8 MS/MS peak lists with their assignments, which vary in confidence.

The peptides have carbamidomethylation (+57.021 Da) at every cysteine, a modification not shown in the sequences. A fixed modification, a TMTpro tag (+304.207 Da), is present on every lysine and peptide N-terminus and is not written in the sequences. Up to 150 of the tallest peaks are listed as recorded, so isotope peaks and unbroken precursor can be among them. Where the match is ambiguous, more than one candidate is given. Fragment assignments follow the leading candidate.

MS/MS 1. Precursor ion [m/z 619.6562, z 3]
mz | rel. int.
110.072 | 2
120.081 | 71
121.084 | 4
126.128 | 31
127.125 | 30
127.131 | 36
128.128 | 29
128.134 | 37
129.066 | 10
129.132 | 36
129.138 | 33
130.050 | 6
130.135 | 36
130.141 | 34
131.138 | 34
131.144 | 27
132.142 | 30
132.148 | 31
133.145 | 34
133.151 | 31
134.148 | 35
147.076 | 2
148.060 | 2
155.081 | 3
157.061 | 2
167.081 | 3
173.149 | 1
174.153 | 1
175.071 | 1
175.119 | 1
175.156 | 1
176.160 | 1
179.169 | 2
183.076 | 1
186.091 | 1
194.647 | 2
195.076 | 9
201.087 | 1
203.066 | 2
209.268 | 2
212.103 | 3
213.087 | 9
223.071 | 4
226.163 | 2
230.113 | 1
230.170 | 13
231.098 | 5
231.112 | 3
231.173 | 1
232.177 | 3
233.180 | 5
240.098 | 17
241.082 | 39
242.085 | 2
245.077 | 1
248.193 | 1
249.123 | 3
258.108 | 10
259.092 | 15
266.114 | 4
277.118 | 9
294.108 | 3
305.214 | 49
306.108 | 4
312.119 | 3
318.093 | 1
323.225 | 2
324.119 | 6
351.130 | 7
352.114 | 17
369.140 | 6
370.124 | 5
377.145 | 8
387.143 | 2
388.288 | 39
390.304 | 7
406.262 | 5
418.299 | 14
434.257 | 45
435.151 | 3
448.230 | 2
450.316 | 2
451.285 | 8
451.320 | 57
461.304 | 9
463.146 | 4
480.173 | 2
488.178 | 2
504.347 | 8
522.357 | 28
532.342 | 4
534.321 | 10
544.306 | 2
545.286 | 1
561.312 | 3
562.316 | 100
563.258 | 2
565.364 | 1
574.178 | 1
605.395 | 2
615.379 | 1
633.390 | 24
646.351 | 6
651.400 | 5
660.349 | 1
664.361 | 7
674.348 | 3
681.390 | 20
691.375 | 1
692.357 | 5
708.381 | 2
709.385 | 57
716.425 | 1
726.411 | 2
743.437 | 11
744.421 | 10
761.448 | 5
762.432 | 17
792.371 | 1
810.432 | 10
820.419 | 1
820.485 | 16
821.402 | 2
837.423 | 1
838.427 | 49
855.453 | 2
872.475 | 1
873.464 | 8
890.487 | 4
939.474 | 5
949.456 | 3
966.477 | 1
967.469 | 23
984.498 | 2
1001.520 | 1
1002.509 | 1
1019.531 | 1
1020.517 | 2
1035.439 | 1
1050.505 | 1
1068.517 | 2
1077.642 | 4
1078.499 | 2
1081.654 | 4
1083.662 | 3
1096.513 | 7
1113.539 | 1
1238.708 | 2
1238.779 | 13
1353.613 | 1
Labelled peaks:
mz,ion
120.08,imm. F
121.08,imm. F M+1
126.13,reporter ion
127.13,reporter ion
127.13,reporter ion
128.13,reporter ion
128.13,reporter ion
129.13,reporter ion
129.14,reporter ion
130.14,reporter ion
130.14,reporter ion
131.14,reporter ion
131.14,reporter ion
132.14,reporter ion
132.15,reporter ion
133.15,reporter ion
133.15,reporter ion
134.15,reporter ion
155.08,int E[-18.0106]A-CO
183.08,int E[-18.0106]A
212.10,int QE[-18.0106]-CO
226.16,y1++
230.11,int EQ-CO
231.10,int EE-CO
240.10,int QE[-18.0106]
241.08,int EE-H2O
242.09,int EE-H2O M+1
249.12,int FE-CO
258.11,int EQ
259.09,int EE
277.12,int FE
305.21,whole tag
351.13,int EQE[-18.0106]-H2O
369.14,int EQE[-18.0106]
406.26,a1+
434.26,b1+
451.32,y1+
504.35,y2-H2O+
522.36,y2+
534.32,a2+
544.31,b2-H2O+
545.29,b2-NH3+
562.32,b2+
615.38,y3-H2O+
633.39,y3+
681.39,a3+
691.38,b3-H2O+
692.36,b3-NH3+
709.39,b3+
743.44,y4-H2O+
744.42,y4-NH3+
761.45,y4+
810.43,a4+
820.42,b4-H2O+
821.40,b4-NH3+
838.43,b4+
872.48,y5-H2O+
873.46,y5-NH3+
890.49,y5+
939.47,a5+
949.46,b5-H2O+
967.47,b5+
1001.52,y6-H2O+
1002.51,y6-NH3+
1019.53,y6+
1068.52,a6+
1078.50,b6-H2O+
1096.51,b6+
Peptide call: EQFEEEQE[-18.0106]AK (prob. 75%)

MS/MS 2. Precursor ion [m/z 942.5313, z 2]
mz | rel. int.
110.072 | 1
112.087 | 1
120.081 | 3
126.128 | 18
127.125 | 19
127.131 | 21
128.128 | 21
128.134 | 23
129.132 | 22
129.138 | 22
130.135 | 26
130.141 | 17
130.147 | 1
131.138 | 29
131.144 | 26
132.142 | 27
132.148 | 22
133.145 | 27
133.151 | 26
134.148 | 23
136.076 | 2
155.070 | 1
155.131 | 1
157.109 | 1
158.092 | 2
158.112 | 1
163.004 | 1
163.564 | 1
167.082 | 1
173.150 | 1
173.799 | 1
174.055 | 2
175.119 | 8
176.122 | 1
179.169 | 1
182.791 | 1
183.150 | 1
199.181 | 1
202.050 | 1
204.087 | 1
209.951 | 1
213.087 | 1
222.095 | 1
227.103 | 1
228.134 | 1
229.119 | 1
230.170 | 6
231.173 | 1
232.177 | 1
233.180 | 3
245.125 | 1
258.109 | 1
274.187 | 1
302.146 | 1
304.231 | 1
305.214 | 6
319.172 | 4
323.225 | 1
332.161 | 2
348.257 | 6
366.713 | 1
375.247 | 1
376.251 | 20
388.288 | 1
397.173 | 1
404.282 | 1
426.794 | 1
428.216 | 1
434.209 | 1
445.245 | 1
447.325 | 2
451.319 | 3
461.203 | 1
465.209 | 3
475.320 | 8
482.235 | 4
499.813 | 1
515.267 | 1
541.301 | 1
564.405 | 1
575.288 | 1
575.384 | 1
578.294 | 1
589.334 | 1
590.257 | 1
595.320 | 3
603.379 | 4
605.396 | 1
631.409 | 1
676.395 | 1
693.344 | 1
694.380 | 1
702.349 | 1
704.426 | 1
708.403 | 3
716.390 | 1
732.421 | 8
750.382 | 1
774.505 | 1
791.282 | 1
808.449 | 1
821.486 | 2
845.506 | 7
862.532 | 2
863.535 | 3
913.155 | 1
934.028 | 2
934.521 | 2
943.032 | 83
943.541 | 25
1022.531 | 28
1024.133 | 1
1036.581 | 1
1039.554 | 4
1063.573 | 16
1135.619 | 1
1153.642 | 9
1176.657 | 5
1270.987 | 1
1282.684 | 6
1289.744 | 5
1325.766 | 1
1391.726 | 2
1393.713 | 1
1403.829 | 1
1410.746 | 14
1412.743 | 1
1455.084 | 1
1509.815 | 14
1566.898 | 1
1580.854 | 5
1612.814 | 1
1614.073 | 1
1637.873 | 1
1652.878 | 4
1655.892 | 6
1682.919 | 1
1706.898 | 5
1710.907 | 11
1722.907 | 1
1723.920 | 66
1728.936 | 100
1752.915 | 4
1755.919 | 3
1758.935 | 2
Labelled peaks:
mz,ion
112.09,imm. R-NH3
126.13,reporter ion
127.13,reporter ion
127.13,reporter ion
128.13,reporter ion
128.13,reporter ion
129.13,reporter ion
129.14,reporter ion
130.14,reporter ion
130.14,reporter ion
130.15,reporter ion
131.14,reporter ion
131.14,reporter ion
132.14,reporter ion
132.15,reporter ion
133.15,reporter ion
133.15,reporter ion
134.15,reporter ion
136.08,imm. Y
157.11,y1-H2O+
158.09,y1-NH3+
175.12,y1+
176.12,y1+ M+1
245.13,y2-NH3+
302.15,y3-NH3+
305.21,whole tag
319.17,y3+
348.26,a1+
376.25,b1+
445.25,int LW[+31.9898]I
447.33,a2+
461.20,int ELW[+31.9898]
465.21,y4-NH3+
475.32,b2+
482.24,y4+
575.38,a3+
578.29,y5-NH3+
595.32,y5+
603.38,b3+
704.43,a4+
708.40,y6+
732.42,b4+
821.49,y7+
845.51,b5+
1022.53,y8-NH3+
1039.55,y8+
1063.57,b6+
1135.62,y9-NH3+
1176.66,b7+
1289.74,b8+
1391.73,y11-H2O+
Peptide call: AVQELW[+31.9898]ILLYGSR (prob. 90%)

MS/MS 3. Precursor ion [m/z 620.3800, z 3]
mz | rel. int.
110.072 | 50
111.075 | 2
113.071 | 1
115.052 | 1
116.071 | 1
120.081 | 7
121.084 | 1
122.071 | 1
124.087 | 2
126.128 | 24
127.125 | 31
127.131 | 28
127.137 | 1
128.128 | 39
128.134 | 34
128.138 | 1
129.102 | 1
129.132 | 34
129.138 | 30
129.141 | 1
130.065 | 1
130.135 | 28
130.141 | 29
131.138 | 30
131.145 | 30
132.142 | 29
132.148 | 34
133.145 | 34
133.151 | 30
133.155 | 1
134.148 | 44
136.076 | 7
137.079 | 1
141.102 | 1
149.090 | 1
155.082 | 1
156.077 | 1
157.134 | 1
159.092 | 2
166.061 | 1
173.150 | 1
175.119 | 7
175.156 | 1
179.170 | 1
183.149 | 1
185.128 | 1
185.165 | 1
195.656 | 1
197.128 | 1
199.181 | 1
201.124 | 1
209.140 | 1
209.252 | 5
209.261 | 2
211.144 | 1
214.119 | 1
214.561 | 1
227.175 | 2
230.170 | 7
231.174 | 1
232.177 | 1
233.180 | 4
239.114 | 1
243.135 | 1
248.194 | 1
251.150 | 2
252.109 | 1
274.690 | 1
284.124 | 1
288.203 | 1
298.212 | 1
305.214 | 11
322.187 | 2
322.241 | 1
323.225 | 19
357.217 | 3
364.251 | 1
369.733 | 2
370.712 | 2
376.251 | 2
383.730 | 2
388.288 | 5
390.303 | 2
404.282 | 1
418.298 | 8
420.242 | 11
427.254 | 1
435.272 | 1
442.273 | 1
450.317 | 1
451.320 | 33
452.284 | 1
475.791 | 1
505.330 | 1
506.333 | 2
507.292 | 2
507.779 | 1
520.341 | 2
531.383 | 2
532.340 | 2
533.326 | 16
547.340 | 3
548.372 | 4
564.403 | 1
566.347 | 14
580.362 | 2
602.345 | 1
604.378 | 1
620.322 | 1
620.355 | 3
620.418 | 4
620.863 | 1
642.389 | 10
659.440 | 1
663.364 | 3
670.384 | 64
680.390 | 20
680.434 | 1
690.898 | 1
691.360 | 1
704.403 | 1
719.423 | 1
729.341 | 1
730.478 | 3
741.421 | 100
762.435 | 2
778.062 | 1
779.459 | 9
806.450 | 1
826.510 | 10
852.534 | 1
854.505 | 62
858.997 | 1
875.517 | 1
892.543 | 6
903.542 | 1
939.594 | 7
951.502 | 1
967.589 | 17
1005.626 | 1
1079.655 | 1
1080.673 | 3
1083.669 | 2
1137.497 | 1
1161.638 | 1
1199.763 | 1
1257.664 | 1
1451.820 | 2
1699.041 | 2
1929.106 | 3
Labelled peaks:
mz,ion
110.07,imm. H
111.08,imm. H M+1
126.13,reporter ion
127.13,reporter ion
127.13,reporter ion
127.14,reporter ion
128.13,reporter ion
128.13,reporter ion
128.14,reporter ion
129.13,reporter ion
129.14,reporter ion
129.14,reporter ion
130.14,reporter ion
130.14,reporter ion
131.14,reporter ion
131.15,reporter ion
132.14,reporter ion
132.15,reporter ion
133.15,reporter ion
133.15,reporter ion
133.16,reporter ion
134.15,reporter ion
157.13,int AL-CO
185.13,int AL
199.18,int LI-CO
214.12,int VN
227.18,int LI
251.15,int LH
298.21,int ALI
305.21,whole tag
322.19,int LHA
420.24,b1+
435.27,int LHAL
451.32,y1+
505.33,a2+
533.33,b2+
566.35,y2+
642.39,a3+
663.36,y3-NH3+
670.38,b3+
680.39,y3+
741.42,b4+
762.44,y4-NH3+
779.46,y4+
826.51,a5+
854.51,b5+
875.52,y5-NH3+
892.54,y5+
939.59,a6+
967.59,b6+
1005.63,y6+
1080.67,b7+
Peptide call: DLHALILVNN[+0.9840]K (prob. 99%)

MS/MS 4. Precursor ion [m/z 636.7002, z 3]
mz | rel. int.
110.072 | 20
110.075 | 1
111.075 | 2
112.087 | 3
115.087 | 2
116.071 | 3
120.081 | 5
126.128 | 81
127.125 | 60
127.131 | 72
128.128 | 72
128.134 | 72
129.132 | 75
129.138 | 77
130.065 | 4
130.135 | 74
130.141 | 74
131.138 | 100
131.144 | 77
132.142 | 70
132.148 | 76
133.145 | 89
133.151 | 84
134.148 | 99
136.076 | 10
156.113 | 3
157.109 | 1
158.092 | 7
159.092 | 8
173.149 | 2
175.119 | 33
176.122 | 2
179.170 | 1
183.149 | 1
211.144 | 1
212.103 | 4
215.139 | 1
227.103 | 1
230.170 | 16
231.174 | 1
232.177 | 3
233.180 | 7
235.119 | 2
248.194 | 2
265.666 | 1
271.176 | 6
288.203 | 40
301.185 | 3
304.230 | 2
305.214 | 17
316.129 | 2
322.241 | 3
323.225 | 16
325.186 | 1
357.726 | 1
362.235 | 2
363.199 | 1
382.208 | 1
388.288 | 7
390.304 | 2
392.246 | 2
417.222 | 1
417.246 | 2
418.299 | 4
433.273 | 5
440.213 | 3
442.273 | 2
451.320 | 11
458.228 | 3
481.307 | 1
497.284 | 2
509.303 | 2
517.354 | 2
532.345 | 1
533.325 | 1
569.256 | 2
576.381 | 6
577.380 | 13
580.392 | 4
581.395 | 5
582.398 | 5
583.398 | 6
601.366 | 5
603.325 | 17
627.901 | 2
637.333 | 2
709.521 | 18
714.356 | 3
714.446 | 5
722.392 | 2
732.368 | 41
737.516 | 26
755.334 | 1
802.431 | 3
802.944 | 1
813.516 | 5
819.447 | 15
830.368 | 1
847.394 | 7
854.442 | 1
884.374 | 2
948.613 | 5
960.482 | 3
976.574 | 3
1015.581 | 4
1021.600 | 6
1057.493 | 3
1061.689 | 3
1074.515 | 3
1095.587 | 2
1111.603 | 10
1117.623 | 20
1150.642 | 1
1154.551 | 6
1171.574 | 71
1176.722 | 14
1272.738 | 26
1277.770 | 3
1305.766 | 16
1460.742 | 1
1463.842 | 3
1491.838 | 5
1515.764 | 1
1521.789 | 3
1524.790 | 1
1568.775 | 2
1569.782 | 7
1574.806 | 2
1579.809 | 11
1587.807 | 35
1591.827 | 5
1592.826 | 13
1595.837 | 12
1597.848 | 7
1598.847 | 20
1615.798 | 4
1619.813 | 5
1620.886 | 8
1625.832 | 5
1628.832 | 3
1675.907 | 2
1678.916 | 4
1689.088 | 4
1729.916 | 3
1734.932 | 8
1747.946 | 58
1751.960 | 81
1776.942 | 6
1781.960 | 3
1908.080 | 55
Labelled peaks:
mz,ion
110.07,imm. H
111.08,imm. H M+1
112.09,imm. R-NH3
126.13,reporter ion
127.13,reporter ion
127.13,reporter ion
128.13,reporter ion
128.13,reporter ion
129.13,reporter ion
129.14,reporter ion
130.14,reporter ion
130.14,reporter ion
131.14,reporter ion
131.14,reporter ion
132.14,reporter ion
132.15,reporter ion
133.15,reporter ion
133.15,reporter ion
134.15,reporter ion
136.08,imm. Y
157.11,y1-H2O+
158.09,y1-NH3+
175.12,y1+
176.12,y1+ M+1
271.18,y2-NH3+
288.20,y2+
305.21,whole tag
417.25,y3+
433.27,b1+
601.37,b3+
714.45,b4+
722.39,y6+
813.52,b5+
819.45,y7+
976.57,b6+
1095.59,y9+
Peptide call: QPALVYIPPHAELR (prob. 90%)

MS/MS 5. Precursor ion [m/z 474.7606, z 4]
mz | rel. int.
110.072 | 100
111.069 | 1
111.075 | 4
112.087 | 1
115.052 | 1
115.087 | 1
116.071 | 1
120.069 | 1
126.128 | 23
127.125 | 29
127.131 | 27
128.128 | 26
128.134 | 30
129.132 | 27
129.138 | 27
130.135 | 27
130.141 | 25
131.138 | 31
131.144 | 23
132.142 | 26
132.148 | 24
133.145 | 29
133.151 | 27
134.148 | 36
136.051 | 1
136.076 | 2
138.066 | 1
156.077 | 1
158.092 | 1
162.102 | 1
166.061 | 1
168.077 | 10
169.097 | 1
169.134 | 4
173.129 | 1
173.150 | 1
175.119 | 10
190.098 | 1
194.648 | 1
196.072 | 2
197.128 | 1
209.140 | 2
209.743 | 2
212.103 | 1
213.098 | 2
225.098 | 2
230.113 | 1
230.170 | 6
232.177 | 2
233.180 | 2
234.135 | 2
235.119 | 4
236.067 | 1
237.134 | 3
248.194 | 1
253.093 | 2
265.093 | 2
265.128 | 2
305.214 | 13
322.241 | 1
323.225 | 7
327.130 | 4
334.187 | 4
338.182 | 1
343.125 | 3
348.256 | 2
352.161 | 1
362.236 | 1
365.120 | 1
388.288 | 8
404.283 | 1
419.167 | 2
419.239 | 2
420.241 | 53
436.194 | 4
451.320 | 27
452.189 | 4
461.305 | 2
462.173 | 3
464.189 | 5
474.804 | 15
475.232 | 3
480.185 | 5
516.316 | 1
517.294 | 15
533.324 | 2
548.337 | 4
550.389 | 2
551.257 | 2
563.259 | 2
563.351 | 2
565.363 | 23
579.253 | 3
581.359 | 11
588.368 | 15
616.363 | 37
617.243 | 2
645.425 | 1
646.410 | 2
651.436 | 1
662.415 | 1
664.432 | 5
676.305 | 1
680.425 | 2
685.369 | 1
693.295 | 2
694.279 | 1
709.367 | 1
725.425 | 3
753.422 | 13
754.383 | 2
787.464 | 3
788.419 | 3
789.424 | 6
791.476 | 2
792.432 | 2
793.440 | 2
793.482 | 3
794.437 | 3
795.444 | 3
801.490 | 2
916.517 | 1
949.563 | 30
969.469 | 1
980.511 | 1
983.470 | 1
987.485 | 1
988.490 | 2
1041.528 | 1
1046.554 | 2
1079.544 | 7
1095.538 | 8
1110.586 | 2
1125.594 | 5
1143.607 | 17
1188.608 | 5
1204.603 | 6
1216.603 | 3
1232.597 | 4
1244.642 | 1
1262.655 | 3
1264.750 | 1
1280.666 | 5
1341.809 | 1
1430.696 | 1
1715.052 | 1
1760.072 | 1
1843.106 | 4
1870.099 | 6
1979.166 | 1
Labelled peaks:
mz,ion
110.07,imm. H
111.08,imm. H M+1
126.13,reporter ion
127.13,reporter ion
127.13,reporter ion
128.13,reporter ion
128.13,reporter ion
129.13,reporter ion
129.14,reporter ion
130.14,reporter ion
130.14,reporter ion
131.14,reporter ion
131.14,reporter ion
132.14,reporter ion
132.15,reporter ion
133.15,reporter ion
133.15,reporter ion
134.15,reporter ion
169.13,int PV-CO
197.13,int PV
209.14,int VH-CO
225.10,int DH-CO
237.13,int VH
253.09,int DH
305.21,whole tag
334.19,int PVH
343.13,int P[+15.9949]ND
352.16,int DHV
420.24,b1+
451.32,y1+
480.19,int HP[+15.9949]ND
517.29,b2+
548.34,y2-NH3+
565.36,y2+
579.25,int P[+15.9949]NDHV
588.37,a3+
616.36,b3+
664.43,y3+
676.31,int PVHP[+15.9949]ND
693.30,int P[+15.9949]NDHVN
725.43,a4+
753.42,b4+
801.49,y4+
916.52,y5+
980.51,b6+
1095.54,b7+
1125.59,y7-H2O+
1143.61,y7+
1204.60,a8+
1232.60,b8+
1262.66,y8-H2O+
1280.67,y8+
Peptide call: DPVHP[+15.9949]NDHVNK (prob. 65%)

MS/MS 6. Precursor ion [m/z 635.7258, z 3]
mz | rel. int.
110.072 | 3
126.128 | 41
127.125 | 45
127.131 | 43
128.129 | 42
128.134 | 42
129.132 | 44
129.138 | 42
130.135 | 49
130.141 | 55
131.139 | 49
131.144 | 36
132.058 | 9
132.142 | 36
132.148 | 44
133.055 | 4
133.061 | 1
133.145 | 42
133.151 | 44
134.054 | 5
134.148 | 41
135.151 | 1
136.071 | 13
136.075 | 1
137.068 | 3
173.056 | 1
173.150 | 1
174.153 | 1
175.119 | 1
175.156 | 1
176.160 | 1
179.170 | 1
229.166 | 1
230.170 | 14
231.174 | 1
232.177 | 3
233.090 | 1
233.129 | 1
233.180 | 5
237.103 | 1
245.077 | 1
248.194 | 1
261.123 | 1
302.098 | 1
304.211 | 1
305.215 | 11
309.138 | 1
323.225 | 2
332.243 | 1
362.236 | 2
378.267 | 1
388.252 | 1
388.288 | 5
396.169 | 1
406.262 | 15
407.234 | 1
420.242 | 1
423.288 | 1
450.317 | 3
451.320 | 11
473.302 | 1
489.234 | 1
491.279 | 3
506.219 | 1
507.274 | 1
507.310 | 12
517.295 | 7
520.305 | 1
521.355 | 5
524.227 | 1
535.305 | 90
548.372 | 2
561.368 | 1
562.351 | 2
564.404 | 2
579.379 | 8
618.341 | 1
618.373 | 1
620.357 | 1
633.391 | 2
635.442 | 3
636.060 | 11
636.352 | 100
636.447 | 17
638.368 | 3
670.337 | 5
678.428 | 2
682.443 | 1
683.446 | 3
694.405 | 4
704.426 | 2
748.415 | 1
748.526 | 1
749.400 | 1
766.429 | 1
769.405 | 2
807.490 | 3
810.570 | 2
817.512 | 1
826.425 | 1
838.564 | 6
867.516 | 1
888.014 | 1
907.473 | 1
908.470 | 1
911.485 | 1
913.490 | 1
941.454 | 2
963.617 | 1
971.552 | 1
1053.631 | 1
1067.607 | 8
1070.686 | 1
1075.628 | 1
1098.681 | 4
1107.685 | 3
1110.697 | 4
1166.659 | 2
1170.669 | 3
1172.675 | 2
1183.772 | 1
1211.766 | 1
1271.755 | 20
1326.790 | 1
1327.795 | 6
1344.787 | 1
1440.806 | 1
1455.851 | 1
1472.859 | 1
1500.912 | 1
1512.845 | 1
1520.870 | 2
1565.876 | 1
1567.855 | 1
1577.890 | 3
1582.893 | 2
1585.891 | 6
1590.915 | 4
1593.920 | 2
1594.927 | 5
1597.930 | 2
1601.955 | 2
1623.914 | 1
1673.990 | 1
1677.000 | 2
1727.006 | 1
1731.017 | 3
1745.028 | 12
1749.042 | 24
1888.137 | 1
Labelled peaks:
mz,ion
126.13,reporter ion
127.13,reporter ion
127.13,reporter ion
128.13,reporter ion
128.13,reporter ion
129.13,reporter ion
129.14,reporter ion
130.14,reporter ion
130.14,reporter ion
131.14,reporter ion
131.14,reporter ion
132.14,reporter ion
132.15,reporter ion
133.15,reporter ion
133.15,reporter ion
134.15,reporter ion
135.15,reporter ion
136.08,imm. Y
305.22,whole tag
378.27,a1+
406.26,b1+
451.32,y1+
561.37,y2-H2O+
562.35,y2-NH3+
579.38,y2+
694.41,y3+
807.49,y4+
810.57,a2+
838.56,b2+
1067.61,y6+
1070.69,a4+
1098.68,b4+
1183.77,a5+
1211.77,b5+
1326.79,b6+
Peptide call: TKPYLDQK (prob. 99%)

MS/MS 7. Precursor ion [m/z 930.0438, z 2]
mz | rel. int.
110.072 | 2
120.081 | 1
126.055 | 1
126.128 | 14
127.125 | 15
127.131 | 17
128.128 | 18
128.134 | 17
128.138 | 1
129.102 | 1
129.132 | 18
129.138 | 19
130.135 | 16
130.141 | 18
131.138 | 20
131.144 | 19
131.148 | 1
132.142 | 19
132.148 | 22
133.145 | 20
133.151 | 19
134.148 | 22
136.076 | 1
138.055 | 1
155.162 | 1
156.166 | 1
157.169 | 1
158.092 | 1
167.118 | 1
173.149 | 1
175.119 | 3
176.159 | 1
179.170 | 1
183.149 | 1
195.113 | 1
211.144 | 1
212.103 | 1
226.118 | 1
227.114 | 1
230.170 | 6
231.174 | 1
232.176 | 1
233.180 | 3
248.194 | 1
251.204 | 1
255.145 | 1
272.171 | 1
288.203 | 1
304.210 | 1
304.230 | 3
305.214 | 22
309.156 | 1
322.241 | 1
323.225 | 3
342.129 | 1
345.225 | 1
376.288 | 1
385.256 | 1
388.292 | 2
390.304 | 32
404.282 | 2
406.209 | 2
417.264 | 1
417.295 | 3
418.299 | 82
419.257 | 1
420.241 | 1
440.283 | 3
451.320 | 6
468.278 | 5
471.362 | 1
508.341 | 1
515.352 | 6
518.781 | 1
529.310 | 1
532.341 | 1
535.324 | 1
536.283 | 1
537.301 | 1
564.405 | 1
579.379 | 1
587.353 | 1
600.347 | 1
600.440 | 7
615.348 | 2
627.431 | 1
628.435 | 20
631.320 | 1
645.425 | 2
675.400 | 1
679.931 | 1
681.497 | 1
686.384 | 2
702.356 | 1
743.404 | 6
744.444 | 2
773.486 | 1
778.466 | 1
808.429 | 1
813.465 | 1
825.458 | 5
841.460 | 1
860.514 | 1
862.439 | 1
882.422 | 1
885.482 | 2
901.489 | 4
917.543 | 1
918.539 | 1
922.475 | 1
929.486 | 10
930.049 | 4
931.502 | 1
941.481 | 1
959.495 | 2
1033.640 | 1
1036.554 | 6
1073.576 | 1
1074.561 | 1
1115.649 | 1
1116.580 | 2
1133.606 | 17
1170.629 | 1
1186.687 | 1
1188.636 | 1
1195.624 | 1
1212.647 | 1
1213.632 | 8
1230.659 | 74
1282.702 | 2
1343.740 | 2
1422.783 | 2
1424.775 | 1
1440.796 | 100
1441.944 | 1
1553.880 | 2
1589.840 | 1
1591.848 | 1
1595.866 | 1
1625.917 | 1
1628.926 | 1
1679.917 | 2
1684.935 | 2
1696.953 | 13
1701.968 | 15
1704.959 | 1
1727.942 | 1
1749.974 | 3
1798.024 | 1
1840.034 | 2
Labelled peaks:
mz,ion
126.13,reporter ion
127.13,reporter ion
127.13,reporter ion
128.13,reporter ion
128.13,reporter ion
128.14,reporter ion
129.13,reporter ion
129.14,reporter ion
130.14,reporter ion
130.14,reporter ion
131.14,reporter ion
131.14,reporter ion
131.15,reporter ion
132.14,reporter ion
132.15,reporter ion
133.15,reporter ion
133.15,reporter ion
134.15,reporter ion
158.09,y1-NH3+
167.12,int PP-CO
175.12,y1+
183.15,int PI-CO
195.11,int PP
211.14,int PI
212.10,int PN
226.12,int PQ
255.15,y2-NH3+
272.17,y2+
305.21,whole tag
309.16,int PPN
385.26,y3+
390.30,a1+
406.21,int PPPN
418.30,b1+
515.35,b2+
518.78,y10++
529.31,y5+
600.35,y6+
600.44,a3+
628.44,b3+
631.32,int PPPNPQ
808.43,y8-NH3+
825.46,y8+
922.48,y9-NH3+
1033.64,b7+
1036.55,y10+
1116.58,y11-NH3+
1133.61,y11+
1212.65,y12-H2O+
1213.63,y12-NH3+
1230.66,y12+
1343.74,y13+
1422.78,y14-H2O+
1440.80,y14+
Peptide call: IPIPPPNPQAGSLPR via the M+1 peak (prob. 90%)

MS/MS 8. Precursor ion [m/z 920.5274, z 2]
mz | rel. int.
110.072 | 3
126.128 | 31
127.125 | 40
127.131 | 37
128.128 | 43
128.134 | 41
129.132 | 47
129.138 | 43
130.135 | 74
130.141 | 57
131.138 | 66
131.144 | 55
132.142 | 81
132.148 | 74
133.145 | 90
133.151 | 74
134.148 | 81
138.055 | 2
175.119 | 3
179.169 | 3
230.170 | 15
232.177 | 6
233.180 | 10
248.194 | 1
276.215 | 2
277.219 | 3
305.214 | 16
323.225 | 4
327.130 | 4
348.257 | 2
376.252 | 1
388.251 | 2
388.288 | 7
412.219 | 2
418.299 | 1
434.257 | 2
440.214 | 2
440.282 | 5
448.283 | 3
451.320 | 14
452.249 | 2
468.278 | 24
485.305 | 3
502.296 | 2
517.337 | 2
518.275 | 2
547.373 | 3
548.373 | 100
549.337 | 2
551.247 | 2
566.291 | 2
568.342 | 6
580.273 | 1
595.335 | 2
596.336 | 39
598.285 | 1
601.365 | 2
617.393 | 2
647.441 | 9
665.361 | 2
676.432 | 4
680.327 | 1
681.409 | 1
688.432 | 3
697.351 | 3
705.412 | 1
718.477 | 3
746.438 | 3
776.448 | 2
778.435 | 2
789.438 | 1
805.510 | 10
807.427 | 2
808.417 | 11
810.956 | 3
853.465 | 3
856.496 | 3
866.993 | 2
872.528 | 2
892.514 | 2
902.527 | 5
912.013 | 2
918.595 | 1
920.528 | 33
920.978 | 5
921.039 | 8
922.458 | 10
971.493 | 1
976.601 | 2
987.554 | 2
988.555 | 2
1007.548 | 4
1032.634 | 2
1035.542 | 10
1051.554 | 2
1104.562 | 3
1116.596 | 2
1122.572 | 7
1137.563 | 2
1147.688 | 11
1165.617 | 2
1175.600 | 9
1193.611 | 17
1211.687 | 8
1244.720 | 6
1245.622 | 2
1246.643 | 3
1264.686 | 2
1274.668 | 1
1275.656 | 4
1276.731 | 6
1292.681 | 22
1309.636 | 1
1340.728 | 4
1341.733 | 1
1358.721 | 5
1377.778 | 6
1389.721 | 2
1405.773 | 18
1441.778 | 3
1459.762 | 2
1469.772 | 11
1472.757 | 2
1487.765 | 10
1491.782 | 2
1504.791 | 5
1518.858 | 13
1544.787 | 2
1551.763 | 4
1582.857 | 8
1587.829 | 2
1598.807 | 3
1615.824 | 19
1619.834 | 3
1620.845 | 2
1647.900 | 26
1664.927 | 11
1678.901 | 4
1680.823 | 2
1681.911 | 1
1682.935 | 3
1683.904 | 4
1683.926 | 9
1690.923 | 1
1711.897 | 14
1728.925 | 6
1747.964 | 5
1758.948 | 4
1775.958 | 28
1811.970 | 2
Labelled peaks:
mz,ion
126.13,reporter ion
127.13,reporter ion
127.13,reporter ion
128.13,reporter ion
128.13,reporter ion
129.13,reporter ion
129.14,reporter ion
130.14,reporter ion
130.14,reporter ion
131.14,reporter ion
131.14,reporter ion
132.14,reporter ion
132.15,reporter ion
133.15,reporter ion
133.15,reporter ion
134.15,reporter ion
305.21,whole tag
327.13,int PN[+0.9840]N
440.21,int PN[+0.9840]NI
440.28,a1+
451.32,y1+
468.28,b1+
548.37,y2+
568.34,a2+
596.34,b2+
598.29,int PN[+0.9840]NISA
647.44,y3+
718.48,y4+
805.51,y5+
808.42,b4+
912.01,precursor-NH3++
918.60,y6+
920.53,precursor++
922.46,b5+
1007.55,a6+
1032.63,y7+
1035.54,b6+
1104.56,b7-H2O+
1122.57,b7+
1165.62,a8+
1175.60,b8-H2O+
1193.61,b8+
1244.72,y9+
1264.69,a9+
1274.67,b9-H2O+
1275.66,b9-NH3+
1292.68,b9+
1389.72,b10+
Peptide call: YQPN[+0.9840]NISAVPK (prob. 95%)

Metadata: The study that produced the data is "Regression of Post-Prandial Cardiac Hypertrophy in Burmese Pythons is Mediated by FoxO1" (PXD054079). Sample from Python bivittatus. Enzyme used for proteolysis: trypsin. Acquired on Q Exactive HF-X. Fragment peaks have been charge-reduced to 1+ wherever their charge could be determined.